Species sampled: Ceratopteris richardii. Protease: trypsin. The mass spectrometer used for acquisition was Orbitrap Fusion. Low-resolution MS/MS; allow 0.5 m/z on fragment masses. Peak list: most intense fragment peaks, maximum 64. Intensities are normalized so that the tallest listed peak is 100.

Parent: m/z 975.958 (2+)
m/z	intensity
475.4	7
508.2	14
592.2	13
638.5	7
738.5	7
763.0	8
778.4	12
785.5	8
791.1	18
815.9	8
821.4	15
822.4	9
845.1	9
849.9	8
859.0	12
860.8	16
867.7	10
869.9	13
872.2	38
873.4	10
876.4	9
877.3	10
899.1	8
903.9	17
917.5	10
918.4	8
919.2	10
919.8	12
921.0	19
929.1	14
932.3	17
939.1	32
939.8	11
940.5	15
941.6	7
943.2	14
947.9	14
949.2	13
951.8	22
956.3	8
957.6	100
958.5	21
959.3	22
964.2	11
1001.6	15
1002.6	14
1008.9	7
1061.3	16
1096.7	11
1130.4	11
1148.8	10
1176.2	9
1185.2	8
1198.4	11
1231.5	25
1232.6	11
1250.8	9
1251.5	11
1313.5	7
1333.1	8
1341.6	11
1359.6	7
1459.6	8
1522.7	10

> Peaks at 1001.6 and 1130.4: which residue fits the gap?
The spacing comes out at 128.8. That corresponds to glutamate (E), residue mass 129.0.

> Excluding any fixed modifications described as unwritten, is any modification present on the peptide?
No, none to report.

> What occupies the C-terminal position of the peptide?
Arginine (R).

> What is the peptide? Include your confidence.
1) IVSEYQTEESFYNSVR - near certain, 99%

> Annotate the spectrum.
[(475.4, "y4+"), (638.5, "y5+ +Y"), (785.5, "y6+ +F"), (872.2, "y7+ +S"), (1001.6, "y8+ +E"), (1130.4, "y9+ +E"), (1231.5, "y10+ +T"), (1359.6, "y11+ +Q"), (1522.7, "y12+ +Y"), (869.9, "y14++ +SE"), (592.2, "b5+"), (821.4, "b7+ +QT"), (1313.5, "b11+"), (1341.6, "y11-H2O+"), (932.3, "b8-H2O+"), (1459.6, "b12-NH3+"), (822.4, "b7+ isotope"), (873.4, "y7+ isotope"), (1232.6, "y10+ isotope")]

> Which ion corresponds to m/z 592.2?
m/z: 592.2 | Ion: b5+ | Description: the first 5 residues (IVSEY), charge 1+